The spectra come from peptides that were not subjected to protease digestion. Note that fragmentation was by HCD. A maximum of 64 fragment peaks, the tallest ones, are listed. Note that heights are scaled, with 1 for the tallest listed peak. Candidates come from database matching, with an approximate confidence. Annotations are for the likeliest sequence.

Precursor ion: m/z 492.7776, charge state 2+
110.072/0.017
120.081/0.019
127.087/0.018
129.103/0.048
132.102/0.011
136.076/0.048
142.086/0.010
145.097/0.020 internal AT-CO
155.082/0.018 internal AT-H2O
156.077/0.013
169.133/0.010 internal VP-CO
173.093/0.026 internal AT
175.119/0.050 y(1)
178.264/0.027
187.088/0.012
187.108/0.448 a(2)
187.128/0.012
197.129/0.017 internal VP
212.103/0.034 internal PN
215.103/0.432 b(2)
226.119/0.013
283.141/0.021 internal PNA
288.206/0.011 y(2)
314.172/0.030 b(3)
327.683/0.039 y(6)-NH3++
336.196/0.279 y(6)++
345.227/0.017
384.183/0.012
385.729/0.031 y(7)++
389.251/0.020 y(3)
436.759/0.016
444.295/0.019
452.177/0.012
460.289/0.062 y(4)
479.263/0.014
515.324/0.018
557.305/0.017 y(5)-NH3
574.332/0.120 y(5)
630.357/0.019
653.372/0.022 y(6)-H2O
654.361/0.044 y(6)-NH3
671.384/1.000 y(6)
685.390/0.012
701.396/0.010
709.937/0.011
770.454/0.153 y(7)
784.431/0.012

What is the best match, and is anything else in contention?
DVVPNATIR (99%)

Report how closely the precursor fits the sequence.
m/z (calc) = 492.7773; error = +0.7 ppm.

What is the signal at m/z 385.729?
The peak at m/z 385.729 comes from y(7)++, that is, the last 7 residues (VPNATIR), charge 2+.

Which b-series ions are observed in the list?
b2 and b3.